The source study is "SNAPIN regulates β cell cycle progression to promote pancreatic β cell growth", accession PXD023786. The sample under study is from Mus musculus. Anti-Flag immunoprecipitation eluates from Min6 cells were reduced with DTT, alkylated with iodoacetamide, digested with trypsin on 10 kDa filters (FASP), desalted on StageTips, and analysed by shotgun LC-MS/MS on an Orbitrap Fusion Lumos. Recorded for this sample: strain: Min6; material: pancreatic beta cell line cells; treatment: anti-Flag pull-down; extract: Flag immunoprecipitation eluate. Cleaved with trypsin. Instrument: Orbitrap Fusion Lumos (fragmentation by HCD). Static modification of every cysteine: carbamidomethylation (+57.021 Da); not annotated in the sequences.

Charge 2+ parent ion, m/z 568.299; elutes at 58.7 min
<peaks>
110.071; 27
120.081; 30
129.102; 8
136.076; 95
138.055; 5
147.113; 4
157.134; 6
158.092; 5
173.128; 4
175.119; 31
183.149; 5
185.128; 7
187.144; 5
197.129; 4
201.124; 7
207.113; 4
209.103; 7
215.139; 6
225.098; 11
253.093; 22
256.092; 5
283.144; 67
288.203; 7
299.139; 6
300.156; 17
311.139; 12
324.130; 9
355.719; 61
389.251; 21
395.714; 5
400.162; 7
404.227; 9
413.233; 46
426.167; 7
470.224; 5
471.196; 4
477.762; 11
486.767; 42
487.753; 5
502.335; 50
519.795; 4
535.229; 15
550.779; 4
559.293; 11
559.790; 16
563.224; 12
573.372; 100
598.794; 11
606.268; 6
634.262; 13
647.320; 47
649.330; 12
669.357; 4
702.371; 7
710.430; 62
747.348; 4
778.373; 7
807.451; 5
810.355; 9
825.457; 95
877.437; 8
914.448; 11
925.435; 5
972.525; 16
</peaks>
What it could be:
1) YFDHALTLR | confident
Mods: none; Formula: C53H78N14O14; Theoretical neutral mass: 1134.5822 Da; Matched intensity: 82%; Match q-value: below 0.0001; Protein match: Protein FAM91A1 (Fam91a1, Q3UVG3); Residues: 438-446; Stretches of unproven order: none
Fragment annotation:
175.119	y1
288.203	y2
389.251	y3
502.335	y4
573.372	y5
710.430	y6
355.719	y6 2+
825.457	y7
413.233	y7 2+
972.525	y8
486.767	y8 2+
311.139	b2
426.167	b3
563.224	b4
634.262	b5
747.348	b6
158.092	y1-NH3
807.451	y7-H2O
404.227	y7-H2O 2+
477.762	y8-H2O 2+
283.144	a2
535.229	a4
606.268	a5
559.293	p-H2O 2+
559.790	p-NH3 2+
157.134	internal-AL-CO
185.128	internal-AL
187.144	internal-LT-CO
197.129	internal-LT-H2O
209.103	internal-HA
215.139	internal-LT
225.098	internal-DH-CO
253.093	internal-DH
324.130	internal-DHA
400.162	internal-FDH
471.196	internal-FDHA
110.071	H immonium
120.081	F immonium
136.076	Y immonium